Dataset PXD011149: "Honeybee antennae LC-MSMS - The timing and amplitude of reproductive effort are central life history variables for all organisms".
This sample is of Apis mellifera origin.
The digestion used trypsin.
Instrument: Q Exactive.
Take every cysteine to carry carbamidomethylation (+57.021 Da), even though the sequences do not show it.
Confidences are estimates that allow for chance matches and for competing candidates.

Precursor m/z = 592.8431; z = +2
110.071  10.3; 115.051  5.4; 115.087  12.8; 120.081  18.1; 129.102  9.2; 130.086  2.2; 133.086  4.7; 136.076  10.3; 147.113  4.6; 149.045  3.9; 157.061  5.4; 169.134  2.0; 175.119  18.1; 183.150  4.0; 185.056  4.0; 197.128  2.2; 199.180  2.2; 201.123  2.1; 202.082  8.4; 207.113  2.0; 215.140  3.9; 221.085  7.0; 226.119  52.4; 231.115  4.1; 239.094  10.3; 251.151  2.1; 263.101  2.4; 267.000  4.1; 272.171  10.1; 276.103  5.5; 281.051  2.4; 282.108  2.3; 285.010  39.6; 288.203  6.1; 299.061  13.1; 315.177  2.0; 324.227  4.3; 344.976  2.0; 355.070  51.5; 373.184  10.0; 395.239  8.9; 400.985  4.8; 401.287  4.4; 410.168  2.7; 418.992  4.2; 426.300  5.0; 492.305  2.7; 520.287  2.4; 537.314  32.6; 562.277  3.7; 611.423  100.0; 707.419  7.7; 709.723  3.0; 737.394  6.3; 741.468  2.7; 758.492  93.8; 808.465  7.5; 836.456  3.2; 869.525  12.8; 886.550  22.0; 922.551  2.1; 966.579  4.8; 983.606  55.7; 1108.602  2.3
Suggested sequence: SNPQFPILIR, 99%
Modifications: none | Formula: C55H89N15O14 | Monoisotopic mass: 1183.6713 Da | Share of listed intensity explained: 56% | Bond coverage: 7 of 9 | From protein: NADH dehydrogenase [ubiquinone] 1 alpha subcomplex subunit 2 (727049, A0A7M7H075) | Protein's organism: Apis mellifera | Observed mass: 1183.672 Da | Residues the ladder does not order: S1-N2, P6-I7
Peak assignments:
110.071  10.3 ?; 115.051  5.4 ?; 115.087  12.8 ?; 120.081  18.1 immonium F; 129.102  9.2 ?; 130.086  2.2 ?; 133.086  4.7 ?; 136.076  10.3 ?; 147.113  4.6 ?; 149.045  3.9 ?; 157.061  5.4 ?; 169.134  2.0 ?; 175.119  18.1 y(1); 183.150  4.0 ?; 185.056  4.0 b(2)-NH3; 197.128  2.2 ?; 199.180  2.2 ?; 201.123  2.1 ?; 202.082  8.4 b(2); 207.113  2.0 ?; 215.140  3.9 ?; 221.085  7.0 ?; 226.119  52.4 PQ internal; 231.115  4.1 ?; 239.094  10.3 ?; 251.151  2.1 ?; 263.101  2.4 ?; 267.000  4.1 ?; 272.171  10.1 ?; 276.103  5.5 ?; 281.051  2.4 ?; 282.108  2.3 b(3)-NH3; 285.010  39.6 ?; 288.203  6.1 y(2); 299.061  13.1 ?; 315.177  2.0 ?; 324.227  4.3 PIL internal; 344.976  2.0 ?; 355.070  51.5 ?; 373.184  10.0 PQF internal; 395.239  8.9 ?; 400.985  4.8 ?; 401.287  4.4 y(3); 410.168  2.7 b(4)-NH3; 418.992  4.2 ?; 426.300  5.0 ?; 492.305  2.7 y(8) 2+; 520.287  2.4 ?; 537.314  32.6 ?; 562.277  3.7 ?; 611.423  100.0 y(5); 707.419  7.7 ?; 709.723  3.0 ?; 737.394  6.3 ?; 741.468  2.7 y(6)-NH3; 758.492  93.8 y(6); 808.465  7.5 ?; 836.456  3.2 ?; 869.525  12.8 y(7)-NH3; 886.550  22.0 y(7); 922.551  2.1 ?; 966.579  4.8 y(8)-NH3; 983.606  55.7 y(8); 1108.602  2.3 ?